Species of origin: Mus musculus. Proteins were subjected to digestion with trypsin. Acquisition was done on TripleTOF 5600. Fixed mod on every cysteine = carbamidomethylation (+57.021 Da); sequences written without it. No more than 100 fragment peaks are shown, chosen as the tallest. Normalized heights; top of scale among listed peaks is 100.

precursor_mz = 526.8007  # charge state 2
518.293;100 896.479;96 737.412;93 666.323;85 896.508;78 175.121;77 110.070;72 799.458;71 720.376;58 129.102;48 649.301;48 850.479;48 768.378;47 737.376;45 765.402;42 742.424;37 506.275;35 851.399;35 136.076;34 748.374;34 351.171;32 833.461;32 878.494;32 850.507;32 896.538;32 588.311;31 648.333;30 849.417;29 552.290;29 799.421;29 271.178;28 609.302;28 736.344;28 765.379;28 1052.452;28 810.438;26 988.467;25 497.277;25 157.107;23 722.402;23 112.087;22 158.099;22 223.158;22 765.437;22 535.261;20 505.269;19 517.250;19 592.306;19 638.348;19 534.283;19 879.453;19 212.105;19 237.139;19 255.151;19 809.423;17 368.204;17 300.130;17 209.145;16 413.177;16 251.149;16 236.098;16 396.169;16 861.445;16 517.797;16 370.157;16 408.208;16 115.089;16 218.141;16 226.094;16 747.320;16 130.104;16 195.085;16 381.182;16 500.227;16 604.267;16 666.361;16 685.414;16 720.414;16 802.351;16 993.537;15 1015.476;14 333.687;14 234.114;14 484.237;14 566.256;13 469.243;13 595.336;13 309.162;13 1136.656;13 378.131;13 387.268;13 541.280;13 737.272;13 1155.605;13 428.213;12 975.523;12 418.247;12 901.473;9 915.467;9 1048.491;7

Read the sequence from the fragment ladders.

With a charge of 2+, the precursor at m/z 526.8007 amounts to 1051.587 Da as a neutral molecule.

For the y series, read from the C-terminus and start from water plus a proton (19.018):
y1 175.121: +156.103 = R
y3 387.268: +212.147 = a gap, perhaps L/I + V
y 742.424: +355.156 = an unresolved gap
y 799.458: +57.034 = G
y 896.508: +97.050 = P
Last y -> MH+ (whole peptide): 156.09 = R

b series | from N-terminus | start H+ (1.007):
b 368.204: +367.197 = an unresolved gap
b 552.290: +184.086 = a gap, perhaps P + S
b 666.323: +114.033 = N
b 765.402: +99.079 = V
b 878.494: +113.092 = L/I
Gap from the last b ion to MH+ - H2O: 156.09 = R

Joining the ladders at b 368.204 and y 742.424: 57.03 = G

These steps get as far as RPGG[184.086 Da]NVLR, leaving the gaps open. I and L are not distinguished.

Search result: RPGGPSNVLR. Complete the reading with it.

184.086 = PS (calculated 184.085)
Peptide mass: 1051.589 Da (calculated).

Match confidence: 99%
Assignments: R-NH3 immonium 112.087 | y1 175.121 | internal-PGG 212.105 | b2-NH3 237.139 | y2-NH3 271.178 | b4-NH3 351.171 | b4 368.204 | y3 387.268 | precursor-H2O++ 517.797 | precursor-NH3++ 518.293 | b6-H2O 534.283 | b6-NH3 535.261 | b6 552.290 | b7-H2O 648.333 | b7-NH3 649.301 | b7 666.323 | a8 737.412 | y7 742.424 | b8-NH3 748.374 | b8 765.402 | y8 799.458 | b9-NH3 861.445 | b9 878.494 | y9-NH3 879.453 | y9 896.508